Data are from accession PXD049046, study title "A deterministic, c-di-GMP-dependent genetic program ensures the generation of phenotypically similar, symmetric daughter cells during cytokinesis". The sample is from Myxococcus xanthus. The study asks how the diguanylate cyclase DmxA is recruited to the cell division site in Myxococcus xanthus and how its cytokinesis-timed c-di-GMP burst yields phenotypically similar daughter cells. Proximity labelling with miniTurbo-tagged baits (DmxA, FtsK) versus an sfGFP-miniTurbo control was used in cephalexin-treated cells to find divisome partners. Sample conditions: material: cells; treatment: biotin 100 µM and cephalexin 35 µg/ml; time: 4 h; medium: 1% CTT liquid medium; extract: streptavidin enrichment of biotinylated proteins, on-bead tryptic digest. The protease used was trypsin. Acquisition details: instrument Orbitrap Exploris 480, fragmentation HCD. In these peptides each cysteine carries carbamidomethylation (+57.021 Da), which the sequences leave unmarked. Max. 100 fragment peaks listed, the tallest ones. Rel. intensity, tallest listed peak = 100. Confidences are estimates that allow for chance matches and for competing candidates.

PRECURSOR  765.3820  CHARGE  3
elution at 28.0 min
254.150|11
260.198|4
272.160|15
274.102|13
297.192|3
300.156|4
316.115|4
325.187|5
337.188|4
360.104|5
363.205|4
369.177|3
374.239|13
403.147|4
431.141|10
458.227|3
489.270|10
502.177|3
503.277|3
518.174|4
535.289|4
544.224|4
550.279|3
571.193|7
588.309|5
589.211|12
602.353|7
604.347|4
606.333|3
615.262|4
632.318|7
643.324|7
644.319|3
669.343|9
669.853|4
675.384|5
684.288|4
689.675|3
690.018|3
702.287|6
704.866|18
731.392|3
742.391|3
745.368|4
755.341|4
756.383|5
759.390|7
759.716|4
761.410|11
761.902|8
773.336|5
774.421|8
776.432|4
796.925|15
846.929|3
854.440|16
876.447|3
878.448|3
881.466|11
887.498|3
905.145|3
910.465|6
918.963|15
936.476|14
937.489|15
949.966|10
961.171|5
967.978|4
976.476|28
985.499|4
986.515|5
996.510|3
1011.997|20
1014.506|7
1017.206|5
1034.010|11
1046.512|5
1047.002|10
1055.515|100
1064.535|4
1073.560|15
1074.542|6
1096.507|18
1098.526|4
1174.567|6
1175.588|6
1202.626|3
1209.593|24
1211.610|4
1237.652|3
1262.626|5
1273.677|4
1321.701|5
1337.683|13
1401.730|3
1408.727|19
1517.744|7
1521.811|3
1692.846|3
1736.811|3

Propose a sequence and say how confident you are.
#1 AISADEDAIAKLCGNYIDNIK (prob. 0.99)

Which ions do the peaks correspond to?
mz,ion
260.198,y2
374.239,y3
489.270,y4
602.353,y5
936.476,y8
1096.507,y9
1209.593,y10
1337.683,y11
669.343,y11(2+)
1408.727,y12
704.866,y12(2+)
1521.811,y13
761.410,y13(2+)
796.925,y14(2+)
854.440,y15(2+)
918.963,y16(2+)
976.476,y17(2+)
1011.997,y18(2+)
1055.515,y19(2+)
272.160,b3
458.227,b5
702.287,b7
773.336,b8
910.465,y16-17(2+)
967.978,y17-17(2+)
1046.512,y19-18(2+)
1047.002,y19-17(2+)
254.150,b3-18
325.187,b4-18
684.288,b7-18
759.390,precursor-18(3+)
759.716,precursor-17(3+)
274.102,SAD internal
300.156,DAI internal
316.115,ADE internal
360.104,DED internal
403.147,SADE internal
431.141,ADED internal

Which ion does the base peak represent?
Ion y19(2+) is the peak at m/z 1055.515: the last 19 residues (SADEDAIAKLCGNYIDNIK), charge 2+.

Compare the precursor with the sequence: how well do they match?
Referenced to the computed m/z of 765.3826, the error is -0.8 ppm.

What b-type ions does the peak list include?
b3, b5, b7 and b8.